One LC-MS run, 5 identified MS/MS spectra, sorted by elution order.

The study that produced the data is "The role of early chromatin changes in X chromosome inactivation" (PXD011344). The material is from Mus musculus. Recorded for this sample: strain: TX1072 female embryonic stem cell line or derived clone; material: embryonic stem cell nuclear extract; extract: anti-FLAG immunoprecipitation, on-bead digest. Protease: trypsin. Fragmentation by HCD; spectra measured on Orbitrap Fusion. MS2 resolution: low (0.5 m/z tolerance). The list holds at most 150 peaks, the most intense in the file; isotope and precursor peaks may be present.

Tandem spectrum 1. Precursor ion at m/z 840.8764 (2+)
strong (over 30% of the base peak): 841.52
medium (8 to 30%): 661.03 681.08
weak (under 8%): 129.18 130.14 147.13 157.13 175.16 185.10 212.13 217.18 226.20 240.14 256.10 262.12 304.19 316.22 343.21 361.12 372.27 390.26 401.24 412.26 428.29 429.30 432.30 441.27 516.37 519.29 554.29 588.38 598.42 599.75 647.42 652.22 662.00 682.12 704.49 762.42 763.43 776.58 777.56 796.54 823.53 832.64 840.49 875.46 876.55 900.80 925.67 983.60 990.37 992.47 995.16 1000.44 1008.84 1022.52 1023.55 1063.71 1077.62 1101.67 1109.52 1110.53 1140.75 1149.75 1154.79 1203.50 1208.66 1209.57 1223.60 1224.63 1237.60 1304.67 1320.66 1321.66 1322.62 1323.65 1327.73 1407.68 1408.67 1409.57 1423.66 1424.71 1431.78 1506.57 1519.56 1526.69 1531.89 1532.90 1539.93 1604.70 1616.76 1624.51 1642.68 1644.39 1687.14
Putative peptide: GSESPNSFLDQESQR (very strong)
PTMs: none; Chemical formula: C68H105N21O29; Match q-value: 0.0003; Source protein: Connector enhancer of kinase suppressor of ras 3 (Cnksr3, Q8BMA3)
Labelled peaks: y1-H2O = 157.13, y1 = 175.16, b3-H2O = 256.10, b4-H2O = 343.21, b4 = 361.12, y3-H2O = 372.27, y3 = 390.26, y4 = 519.29, b6-H2O = 554.29, y5 = 647.42, y11^2 = 661.03, y12^2 = 704.49, y6 = 762.42, y6+i = 763.43, y7 = 875.46, y7+i = 876.55, y8 = 1022.52, y8+i = 1023.55, y9 = 1109.52, y9+i = 1110.53, y10 = 1223.60, y10+i = 1224.63, y11 = 1320.66, y11+i = 1321.66, y12 = 1407.68, y12+i = 1408.67

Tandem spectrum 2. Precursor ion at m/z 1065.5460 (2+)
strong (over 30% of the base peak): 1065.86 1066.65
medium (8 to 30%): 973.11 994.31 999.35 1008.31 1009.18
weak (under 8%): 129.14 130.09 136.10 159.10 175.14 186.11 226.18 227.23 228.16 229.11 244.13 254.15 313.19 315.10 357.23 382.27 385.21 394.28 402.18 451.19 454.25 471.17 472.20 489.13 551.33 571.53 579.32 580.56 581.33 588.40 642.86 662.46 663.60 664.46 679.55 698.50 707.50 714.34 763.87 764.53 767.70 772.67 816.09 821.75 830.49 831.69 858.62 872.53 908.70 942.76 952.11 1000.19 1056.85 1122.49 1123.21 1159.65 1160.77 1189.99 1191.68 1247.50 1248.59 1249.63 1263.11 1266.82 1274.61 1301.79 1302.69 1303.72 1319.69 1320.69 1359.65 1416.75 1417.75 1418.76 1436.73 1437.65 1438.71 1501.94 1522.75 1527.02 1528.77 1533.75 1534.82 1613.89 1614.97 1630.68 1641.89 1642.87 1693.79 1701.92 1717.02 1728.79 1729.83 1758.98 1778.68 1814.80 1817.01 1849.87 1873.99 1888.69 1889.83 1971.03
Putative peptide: ANESSPKPAGPPPERDIASLP (very strong)
PTMs: none; Chemical formula: C92H148N26O32; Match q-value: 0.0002; Source protein: Allograft inflammatory factor 1-like (Aif1l, Q9EQX4)
Labelled peaks: b2 = 186.11, y2 = 229.11, b3 = 315.10, b4-NH3 = 385.21, b4 = 402.18, b5-H2O = 471.17, b5-NH3 = 472.20, b5 = 489.13, b7 = 714.34, y15-H2O^2 = 763.87, b16^2 = 816.09, y16^2 = 821.75, b17^2 = 872.53, y18^2 = 908.70, y19^2 = 973.11, b20-H2O^2 or b20-NH3^2 = 999.35, b20^2 = 1008.31, parent-H2O^2 = 1056.85, y11 = 1191.68, y12 = 1248.59, y12+i = 1249.63, y13-H2O = 1301.79, y13 = 1319.69, y13+i = 1320.69, b14 = 1359.65, y14 = 1416.75, y14+i = 1417.75

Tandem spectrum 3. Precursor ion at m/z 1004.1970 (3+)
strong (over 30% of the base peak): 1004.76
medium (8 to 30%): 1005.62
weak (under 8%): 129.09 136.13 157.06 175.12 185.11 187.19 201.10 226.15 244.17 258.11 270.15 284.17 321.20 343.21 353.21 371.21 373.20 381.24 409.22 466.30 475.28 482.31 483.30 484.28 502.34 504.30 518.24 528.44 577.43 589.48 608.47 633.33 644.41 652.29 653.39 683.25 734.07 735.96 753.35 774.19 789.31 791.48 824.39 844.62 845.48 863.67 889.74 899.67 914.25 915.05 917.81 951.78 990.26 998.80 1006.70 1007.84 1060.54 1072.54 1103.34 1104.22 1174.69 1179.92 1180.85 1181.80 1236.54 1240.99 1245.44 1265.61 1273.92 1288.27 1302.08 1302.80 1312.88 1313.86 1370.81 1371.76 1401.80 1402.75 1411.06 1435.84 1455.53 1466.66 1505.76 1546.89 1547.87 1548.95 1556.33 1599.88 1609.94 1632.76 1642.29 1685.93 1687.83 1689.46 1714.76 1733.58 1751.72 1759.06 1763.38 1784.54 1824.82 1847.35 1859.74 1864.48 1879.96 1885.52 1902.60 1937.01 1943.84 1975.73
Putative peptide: ASLHGGEPTTIIRQDLGSPEGIALDHLGR (strong)
PTMs: none; Chemical formula: C129H212N40O43; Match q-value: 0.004; Source protein: Nidogen-1 (Nid1, P10493)
Labelled peaks: y1 = 175.12, a3 = 244.17, a4 = 381.24, b4 = 409.22, b5 = 466.30, y4 = 482.31, b7 = 652.29, b15^2 = 789.31, b26^3 = 889.74, y26^3 = 914.25, y22^2 = 1179.92, b25^2 = 1265.61, y25^2 = 1302.08

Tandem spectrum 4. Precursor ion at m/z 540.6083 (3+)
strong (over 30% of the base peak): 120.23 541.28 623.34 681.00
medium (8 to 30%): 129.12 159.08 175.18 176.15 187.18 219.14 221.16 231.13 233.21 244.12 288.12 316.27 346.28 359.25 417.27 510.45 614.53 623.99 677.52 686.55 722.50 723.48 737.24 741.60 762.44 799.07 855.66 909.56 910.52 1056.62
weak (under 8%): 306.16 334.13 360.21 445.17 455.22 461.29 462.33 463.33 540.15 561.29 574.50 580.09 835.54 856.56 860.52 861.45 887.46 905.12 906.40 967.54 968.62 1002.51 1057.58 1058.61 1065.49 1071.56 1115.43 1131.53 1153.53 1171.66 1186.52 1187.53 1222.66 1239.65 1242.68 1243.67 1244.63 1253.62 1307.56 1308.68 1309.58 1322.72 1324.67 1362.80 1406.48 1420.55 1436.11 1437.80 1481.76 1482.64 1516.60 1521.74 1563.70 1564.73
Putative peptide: FTEWFFSTIDKKA (very strong)
PTMs: none; Chemical formula: C79H110N16O21; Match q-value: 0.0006; Source protein: Signal-induced proliferation-associated 1-like protein 2 (Sipa1l2, Q80TE4)
Labelled peaks: immonium F = 120.23, immonium W = 159.08, a2 = 221.16, b2-H2O or y4^2 = 231.13, y3 = 346.28, y8^2 = 455.22, y4 = 461.29, y5 = 574.50, y11-H2O^2 = 677.52, y11^2 = 686.55, y12^2 = 737.24, y7 = 762.44, y8 = 909.56, y8+i = 910.52, y9 = 1056.62, y9+i = 1057.58, y10 = 1242.68, y10+i = 1243.67

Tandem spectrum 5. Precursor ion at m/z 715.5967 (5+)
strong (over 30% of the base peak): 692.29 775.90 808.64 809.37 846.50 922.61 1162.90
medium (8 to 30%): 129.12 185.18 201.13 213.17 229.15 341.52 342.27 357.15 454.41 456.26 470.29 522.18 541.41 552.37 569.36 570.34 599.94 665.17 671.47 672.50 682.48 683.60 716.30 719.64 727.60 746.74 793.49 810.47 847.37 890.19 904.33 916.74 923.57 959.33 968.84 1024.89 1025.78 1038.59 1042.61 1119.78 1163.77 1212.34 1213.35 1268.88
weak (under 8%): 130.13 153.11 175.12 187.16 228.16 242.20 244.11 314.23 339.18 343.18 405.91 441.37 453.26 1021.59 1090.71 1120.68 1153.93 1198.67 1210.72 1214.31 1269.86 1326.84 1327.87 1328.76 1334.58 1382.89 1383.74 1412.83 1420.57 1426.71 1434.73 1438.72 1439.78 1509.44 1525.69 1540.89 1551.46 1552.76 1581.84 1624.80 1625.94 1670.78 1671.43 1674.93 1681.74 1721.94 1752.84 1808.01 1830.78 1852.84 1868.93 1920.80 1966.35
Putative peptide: VLENILQPMIVSGMLEHETIQGVSGVKPTGLRK (very strong)
PTMs: none; Chemical formula: C157H269N43O47S2; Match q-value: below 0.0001; Source protein: Unconventional myosin-Va (Myo5a, Q99104)
Labelled peaks: y1-H2O = 129.12, a2 = 185.18, b2 = 213.17, a3 = 314.23, b3 = 342.27, b7^2 = 405.91, b8^2 = 454.41, b4 = 456.26, y10^2 = 522.18, a5 = 541.41, b5-NH3 = 552.37, b5 = 569.36, b5+i = 570.34, y12^2 = 599.94, y6 = 671.47, y6+i = 672.50, b6 = 682.48, y20^3 = 727.60, y21^3 = 746.74, y22^3 = 775.90, b7-NH3 = 793.49, y23^3 = 808.64, y24^3 = 846.50, y25^3 = 890.19, y17^2 = 904.33, y26^3 = 922.61, y18^2 or b27^3 = 968.84, b9-NH3 = 1021.59, b9 = 1038.59, y10 = 1042.61, y20^2 = 1090.71, y22^2 = 1162.90, y12 = 1198.67, y23^2 = 1212.34, y24^2 = 1268.88, y13 = 1326.84, y13+i = 1327.87, y25^2 = 1334.58, y26^2 = 1382.89